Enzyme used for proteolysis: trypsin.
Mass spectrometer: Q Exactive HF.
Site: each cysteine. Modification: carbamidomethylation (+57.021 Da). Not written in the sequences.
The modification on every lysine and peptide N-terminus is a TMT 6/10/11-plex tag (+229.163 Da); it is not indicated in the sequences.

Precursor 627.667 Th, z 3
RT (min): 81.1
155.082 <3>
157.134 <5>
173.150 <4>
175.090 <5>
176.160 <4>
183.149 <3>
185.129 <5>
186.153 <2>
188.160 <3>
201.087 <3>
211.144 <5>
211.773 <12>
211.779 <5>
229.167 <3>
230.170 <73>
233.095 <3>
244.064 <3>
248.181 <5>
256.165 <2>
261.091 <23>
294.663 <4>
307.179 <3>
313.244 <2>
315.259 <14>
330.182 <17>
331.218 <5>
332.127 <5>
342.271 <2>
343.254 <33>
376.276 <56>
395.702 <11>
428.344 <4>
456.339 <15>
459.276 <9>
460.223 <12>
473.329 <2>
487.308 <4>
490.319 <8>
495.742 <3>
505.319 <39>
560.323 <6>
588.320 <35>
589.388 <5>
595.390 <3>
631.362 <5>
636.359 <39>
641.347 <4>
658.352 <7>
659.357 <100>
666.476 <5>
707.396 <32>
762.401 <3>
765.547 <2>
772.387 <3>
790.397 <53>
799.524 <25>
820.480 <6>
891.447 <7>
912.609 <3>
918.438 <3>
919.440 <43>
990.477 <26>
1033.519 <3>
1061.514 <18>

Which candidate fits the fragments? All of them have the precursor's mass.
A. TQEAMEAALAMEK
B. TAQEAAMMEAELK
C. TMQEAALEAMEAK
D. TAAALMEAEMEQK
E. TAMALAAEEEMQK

A, that is, TQEAMEAALAMEK. Looking at matched b and y ions, we get 13 for A, 3 for B, 4 for C, 2 for D and 2 for E.

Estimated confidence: 0.99
Fragment ions: 376.276: y1, 505.319: y2, 636.359: y3, 707.396: y4, 820.480: y5, 331.218: b1, 459.276: b2, 588.320: b3, 659.357: b4, 790.397: b5, 919.440: b6, 990.477: b7, 1061.514: b8, 487.308: y2-H2O, 641.347: b4-H2O, 772.387: b5-H2O, 560.323: a3, 631.362: a4, 762.401: a5, 891.447: a6, 1033.519: a8, 157.134: int. AL-CO, 185.129: int. AL, 201.087: int. EA, 233.095: int. ME-CO, 256.165: int. AAL, 261.091: int. ME, 332.127: int. EAM, 230.170: whole tag